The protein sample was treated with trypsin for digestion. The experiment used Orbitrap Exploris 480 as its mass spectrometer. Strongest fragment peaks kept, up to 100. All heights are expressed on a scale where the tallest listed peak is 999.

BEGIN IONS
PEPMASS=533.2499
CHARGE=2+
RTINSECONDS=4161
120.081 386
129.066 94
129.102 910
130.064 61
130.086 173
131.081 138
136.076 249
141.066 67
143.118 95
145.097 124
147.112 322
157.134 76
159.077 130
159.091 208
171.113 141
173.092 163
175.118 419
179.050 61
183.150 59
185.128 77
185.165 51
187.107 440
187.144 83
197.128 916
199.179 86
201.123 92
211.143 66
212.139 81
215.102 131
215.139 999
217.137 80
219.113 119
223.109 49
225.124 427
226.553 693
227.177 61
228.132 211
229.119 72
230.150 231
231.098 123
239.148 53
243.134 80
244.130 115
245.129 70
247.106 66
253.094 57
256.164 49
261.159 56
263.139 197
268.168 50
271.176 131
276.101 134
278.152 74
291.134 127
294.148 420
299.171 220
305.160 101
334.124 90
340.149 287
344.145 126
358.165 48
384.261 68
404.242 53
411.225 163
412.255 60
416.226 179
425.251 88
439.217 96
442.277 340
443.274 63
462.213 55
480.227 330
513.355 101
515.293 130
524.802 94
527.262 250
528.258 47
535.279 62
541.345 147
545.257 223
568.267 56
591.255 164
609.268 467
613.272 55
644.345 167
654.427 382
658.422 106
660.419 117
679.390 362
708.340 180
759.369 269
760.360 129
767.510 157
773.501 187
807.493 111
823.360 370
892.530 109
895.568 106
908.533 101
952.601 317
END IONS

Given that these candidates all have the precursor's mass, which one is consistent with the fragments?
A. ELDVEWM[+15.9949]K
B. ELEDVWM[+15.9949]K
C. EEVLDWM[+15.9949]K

Choice A, ELDVEWM[+15.9949]K.

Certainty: high
Peak identities: 129.102 [y(1)-H2O], 130.086 [y(1)-NH3], 147.112 [y(1)], 159.091 [imm W], 215.139 [a(2)], 225.124 [b(2)-H2O], 230.150 [y(2)-CH4SO], 243.134 [b(2)], 294.148 [y(2)], 340.149 [b(3)-H2O], 344.145 [internal DVE], 358.165 [b(3)], 416.226 [y(3)-CH4SO], 439.217 [b(4)-H2O], 480.227 [y(3)], 568.267 [b(5)-H2O], 591.255 [y(4)-H2O], 609.268 [y(4)], 644.345 [y(5)-CH4SO], 708.340 [y(5)], 759.369 [y(6)-CH4SO], 823.360 [y(6)]
Looks chimeric with: IGGAILVPGIR (2+, m/z 533.34): 171.113 [b(2)], 175.118 [y(1)], 228.132 [b(3)], 299.171 [b(4)], 412.255 [b(5)], 442.277 [y(4)], 541.345 [y(5)], 654.427 [y(6)], 767.510 [y(7)], 895.568 [y(9)]